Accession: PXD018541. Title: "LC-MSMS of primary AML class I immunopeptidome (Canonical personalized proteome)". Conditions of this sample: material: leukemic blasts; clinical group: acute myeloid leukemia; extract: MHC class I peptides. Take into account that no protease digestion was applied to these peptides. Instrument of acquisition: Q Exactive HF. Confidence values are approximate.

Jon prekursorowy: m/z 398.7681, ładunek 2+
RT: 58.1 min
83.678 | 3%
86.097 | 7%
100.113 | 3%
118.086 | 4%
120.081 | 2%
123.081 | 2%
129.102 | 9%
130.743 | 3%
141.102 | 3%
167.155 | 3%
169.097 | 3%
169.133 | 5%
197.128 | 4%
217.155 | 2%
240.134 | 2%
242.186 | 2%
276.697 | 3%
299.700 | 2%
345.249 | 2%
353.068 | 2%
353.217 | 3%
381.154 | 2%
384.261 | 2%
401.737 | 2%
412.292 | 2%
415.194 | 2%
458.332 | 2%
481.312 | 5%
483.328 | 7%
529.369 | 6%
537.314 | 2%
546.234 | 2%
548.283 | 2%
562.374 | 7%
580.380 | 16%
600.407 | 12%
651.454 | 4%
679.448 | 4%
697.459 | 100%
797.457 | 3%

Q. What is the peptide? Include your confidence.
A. VPAALKVV 0.99

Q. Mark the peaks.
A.
86.10  immonium L/I
118.09  y1
141.10  internal PA-CO
169.10  internal PA
169.13  a2
197.13  b2
217.16  y2
240.13  internal PAA
242.19  internal LK
345.25  y3
353.22  internal PAAL
384.26  internal AALK
412.29  internal ALKV
458.33  y4
481.31  internal PAALK
529.37  y5
562.37  b6-H2O
580.38  b6
600.41  y6
651.45  a7
679.45  b7
697.46  y7

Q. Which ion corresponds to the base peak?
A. m/z 697.459 is due to y7, that is, the last 7 residues (PAALKVV), charge 1+.

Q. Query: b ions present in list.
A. b2, b6 and b7.

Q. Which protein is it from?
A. Large ribosomal subunit protein uL13 (RPL13A, P40429), residues 120 to 127; it is shared, with other genes numbering 1.